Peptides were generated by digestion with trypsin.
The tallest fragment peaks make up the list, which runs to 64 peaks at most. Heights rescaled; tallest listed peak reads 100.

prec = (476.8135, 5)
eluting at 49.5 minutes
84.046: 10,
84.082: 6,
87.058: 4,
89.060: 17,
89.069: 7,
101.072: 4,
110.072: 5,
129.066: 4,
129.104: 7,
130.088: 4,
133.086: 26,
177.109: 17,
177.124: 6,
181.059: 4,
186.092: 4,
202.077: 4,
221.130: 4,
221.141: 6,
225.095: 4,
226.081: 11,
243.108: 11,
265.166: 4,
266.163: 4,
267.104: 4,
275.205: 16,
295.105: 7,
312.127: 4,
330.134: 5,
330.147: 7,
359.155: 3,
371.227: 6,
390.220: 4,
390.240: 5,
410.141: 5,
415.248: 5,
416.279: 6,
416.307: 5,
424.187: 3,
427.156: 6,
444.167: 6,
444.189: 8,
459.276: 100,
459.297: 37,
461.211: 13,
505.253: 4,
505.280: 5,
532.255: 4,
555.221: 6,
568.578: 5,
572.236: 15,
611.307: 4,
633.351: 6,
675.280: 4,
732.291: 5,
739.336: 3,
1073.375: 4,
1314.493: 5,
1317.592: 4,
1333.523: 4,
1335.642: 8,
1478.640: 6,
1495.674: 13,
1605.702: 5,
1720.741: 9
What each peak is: 84.082 -> imm(K-NH3), 101.072 -> imm(Q), 110.072 -> imm(H), 129.104 -> y1-H2O, 130.088 -> y1-NH3, 275.205 -> y2, 312.127 -> b3-H2O, 330.147 -> b3, 359.155 -> internal KN[+0.9840]D, 390.240 -> y3, 427.156 -> b4-NH3, 444.189 -> b4, 505.253 -> y4, 555.221 -> b5-NH3, 572.236 -> b5, 611.307 -> y10²⁺, 633.351 -> y5, 732.291 -> b13-H2O²⁺, 739.336 -> y12-H2O²⁺, 1335.642 -> y11, 1478.640 -> y12-NH3, 1495.674 -> y12, 1605.702 -> y13-H2O, 1720.741 -> y14-NH3
Candidate peptides:
1) NSQNQANQC[+57.0215]NANHEHKN[+0.9840]DKK | 0.95
Chemical formula: C92H146N36O37S
Calculated mass: 2379.0370 Da
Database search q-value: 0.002
Measured neutral mass: 2379.031 Da